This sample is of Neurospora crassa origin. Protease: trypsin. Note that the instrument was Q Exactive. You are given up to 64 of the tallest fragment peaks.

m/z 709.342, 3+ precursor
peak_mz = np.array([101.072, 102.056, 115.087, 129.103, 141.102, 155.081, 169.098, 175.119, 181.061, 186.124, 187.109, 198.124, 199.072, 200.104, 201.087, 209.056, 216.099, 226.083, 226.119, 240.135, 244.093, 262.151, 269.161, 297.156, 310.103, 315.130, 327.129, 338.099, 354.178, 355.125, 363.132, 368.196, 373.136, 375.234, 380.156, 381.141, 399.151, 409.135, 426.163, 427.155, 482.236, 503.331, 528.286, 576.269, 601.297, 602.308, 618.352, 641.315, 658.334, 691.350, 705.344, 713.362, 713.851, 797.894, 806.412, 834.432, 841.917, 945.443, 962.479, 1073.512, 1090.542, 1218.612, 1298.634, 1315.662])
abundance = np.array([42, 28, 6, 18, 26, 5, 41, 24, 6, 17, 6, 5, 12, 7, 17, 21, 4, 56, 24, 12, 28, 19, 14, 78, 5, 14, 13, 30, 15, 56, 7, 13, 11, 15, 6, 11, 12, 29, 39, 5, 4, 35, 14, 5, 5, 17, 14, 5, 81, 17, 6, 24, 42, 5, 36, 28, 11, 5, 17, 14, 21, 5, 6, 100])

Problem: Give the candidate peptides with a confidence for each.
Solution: ENEAAPAQPQQQSEDKISR, probability 99%

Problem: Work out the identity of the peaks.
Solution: 101.072 imm(Q) | 102.056 a1 | 141.102 internal AP-CO | 169.098 internal AP | 175.119 y1 | 198.124 internal QP-CO | 200.104 internal AQ | 201.087 internal EA | 216.099 a2 | 226.083 b2-H2O | 226.119 internal QP | 240.135 internal AAP | 244.093 b2 | 262.151 y2 | 297.156 internal PAQ | 315.130 internal NEA | 354.178 internal QPQ | 355.125 b3-H2O | 368.196 internal APAQ | 373.136 b3 | 375.234 y3 | 426.163 b4-H2O | 482.236 internal QPQQ | 503.331 y4 | 601.297 y10-NH3^2 | 618.352 y5 | 658.334 y11^2 | 713.362 y12-H2O^2 | 713.851 y12-NH3^2 | 797.894 y14-NH3^2 | 806.412 y14^2 | 834.432 y7 | 1073.512 y9-NH3 | 1090.542 y9 | 1218.612 y10 | 1298.634 y11-NH3 | 1315.662 y11

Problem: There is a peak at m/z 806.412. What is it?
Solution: At m/z 806.412: y14^2, corresponding to the last 14 residues (PAQPQQQSEDKISR), charge 2+.

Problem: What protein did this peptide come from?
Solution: HTH La-type RNA-binding domain-containing protein (NCU02720, Q7SGC9), residues 82 to 100.

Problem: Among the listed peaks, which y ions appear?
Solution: y1, y2, y3, y4, y5, y7, y9, y10, y11 and y14.